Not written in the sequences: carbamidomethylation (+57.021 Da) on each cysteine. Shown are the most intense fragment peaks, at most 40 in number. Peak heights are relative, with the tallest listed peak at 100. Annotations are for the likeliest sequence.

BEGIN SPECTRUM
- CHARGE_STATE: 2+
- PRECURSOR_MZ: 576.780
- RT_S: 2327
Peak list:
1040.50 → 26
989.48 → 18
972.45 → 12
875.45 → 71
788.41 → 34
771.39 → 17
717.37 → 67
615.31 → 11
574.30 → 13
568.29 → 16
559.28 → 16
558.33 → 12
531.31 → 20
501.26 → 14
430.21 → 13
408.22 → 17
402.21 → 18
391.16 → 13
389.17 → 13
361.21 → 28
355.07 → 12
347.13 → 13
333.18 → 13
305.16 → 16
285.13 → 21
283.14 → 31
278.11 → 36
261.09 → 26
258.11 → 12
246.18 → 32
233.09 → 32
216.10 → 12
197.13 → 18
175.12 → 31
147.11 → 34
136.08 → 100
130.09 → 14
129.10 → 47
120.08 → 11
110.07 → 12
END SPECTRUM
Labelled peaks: [(147.11, "y1 +K"), (246.18, "y2 +V"), (361.21, "y3 +D"), (531.31, "y5 +AV"), (717.37, "y7 +GE"), (788.41, "y8 +A"), (875.45, "y9 +S"), (989.48, "y10 +N"), (278.11, "b2 +YN"), (129.10, "y1-H2O"), (130.09, "y1-NH3"), (771.39, "y8-NH3"), (972.45, "y10-NH3"), (261.09, "b2-NH3"), (347.13, "b3-H2O"), (216.10, "int(SAG)"), (258.11, "int(AGE)"), (136.08, "immonium Y")]
Best match: YNSAGEAVDVK [99%]
Formula: C49H77N13O19
Monoisotopic mass: 1151.5459 Da
Stretches of unproven order: G5-E6, A7-V8

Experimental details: Experimental condition: organism: Cuerna striata; material: spermatostyles (pooled from several males); extract: SDS-PAGE gel slice, in-gel tryptic digest; fraction: gel slice 3. Digestion was done with trypsin. Acquisition was done on Orbitrap Fusion Lumos.